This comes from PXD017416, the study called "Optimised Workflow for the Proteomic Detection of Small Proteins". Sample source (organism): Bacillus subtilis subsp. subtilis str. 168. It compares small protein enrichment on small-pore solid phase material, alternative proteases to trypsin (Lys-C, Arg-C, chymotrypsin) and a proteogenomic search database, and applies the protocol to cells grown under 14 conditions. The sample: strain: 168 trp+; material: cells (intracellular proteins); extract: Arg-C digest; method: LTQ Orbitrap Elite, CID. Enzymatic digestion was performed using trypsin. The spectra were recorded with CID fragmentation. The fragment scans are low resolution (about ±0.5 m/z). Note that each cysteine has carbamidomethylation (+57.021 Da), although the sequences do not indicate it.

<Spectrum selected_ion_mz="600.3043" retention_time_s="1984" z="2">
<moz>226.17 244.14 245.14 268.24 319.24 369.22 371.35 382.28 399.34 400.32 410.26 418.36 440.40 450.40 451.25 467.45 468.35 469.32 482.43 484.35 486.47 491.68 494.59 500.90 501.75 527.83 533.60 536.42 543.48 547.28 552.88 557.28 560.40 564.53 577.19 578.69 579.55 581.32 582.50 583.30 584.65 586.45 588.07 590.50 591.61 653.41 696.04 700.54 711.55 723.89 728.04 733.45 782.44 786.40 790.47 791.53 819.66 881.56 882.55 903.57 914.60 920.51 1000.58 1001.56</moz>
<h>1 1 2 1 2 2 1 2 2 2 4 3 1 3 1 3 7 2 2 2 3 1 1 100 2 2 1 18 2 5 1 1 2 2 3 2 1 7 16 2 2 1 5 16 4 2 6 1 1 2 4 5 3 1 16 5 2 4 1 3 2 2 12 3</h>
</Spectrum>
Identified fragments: 418.36 is y4, 547.28 is y5, 733.45 is y6, 790.47 is y7, 903.57 is y8, 1000.58 is y9, 500.90 is y9 2+, 536.42 is y10 2+, 410.26 is b5, 467.45 is b6, 653.41 is b7, 782.44 is b8, 881.56 is b9, 920.51 is b10-H2O, 382.28 is a5, 791.53 is y7 isotope, 882.55 is b9 isotope, 1001.56 is y9 isotope
Leading candidate: AGAPIGWEVGDK, high
Theoretical neutral mass: 1198.5982 Da; Precursor mass error: -3.5 ppm; Source protein: Beta-lactamase (penP, P39824); Residues: 240-251; Species: Bacillus subtilis; Observed mass: 1198.594 Da